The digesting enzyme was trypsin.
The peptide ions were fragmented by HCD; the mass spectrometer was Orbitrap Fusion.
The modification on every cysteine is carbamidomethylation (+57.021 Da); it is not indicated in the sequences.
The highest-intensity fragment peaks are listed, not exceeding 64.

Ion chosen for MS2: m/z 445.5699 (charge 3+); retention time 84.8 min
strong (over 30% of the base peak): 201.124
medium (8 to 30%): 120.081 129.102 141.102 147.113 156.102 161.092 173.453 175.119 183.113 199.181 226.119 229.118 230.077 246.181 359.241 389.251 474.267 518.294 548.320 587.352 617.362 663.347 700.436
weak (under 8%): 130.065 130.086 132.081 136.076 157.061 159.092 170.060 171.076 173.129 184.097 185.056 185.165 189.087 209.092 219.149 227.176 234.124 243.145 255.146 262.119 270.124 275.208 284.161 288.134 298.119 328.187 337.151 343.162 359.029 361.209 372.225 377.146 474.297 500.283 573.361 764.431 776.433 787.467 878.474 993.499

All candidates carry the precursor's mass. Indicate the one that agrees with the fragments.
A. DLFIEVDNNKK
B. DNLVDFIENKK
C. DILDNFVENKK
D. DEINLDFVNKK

Pick C, DILDNFVENKK.

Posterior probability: 0.99
Peak identities: [(120.081, "imm. F"), (129.102, "y1-H2O"), (130.086, "y1-NH3"), (147.113, "y1"), (201.124, "a2"), (229.118, "b2"), (275.208, "y2"), (343.162, "internal LDN"), (372.225, "y3-NH3"), (377.146, "internal DNF"), (389.251, "y3"), (500.283, "y4-H2O"), (518.294, "y4"), (617.362, "y5"), (764.431, "y6"), (878.474, "y7"), (993.499, "y8")]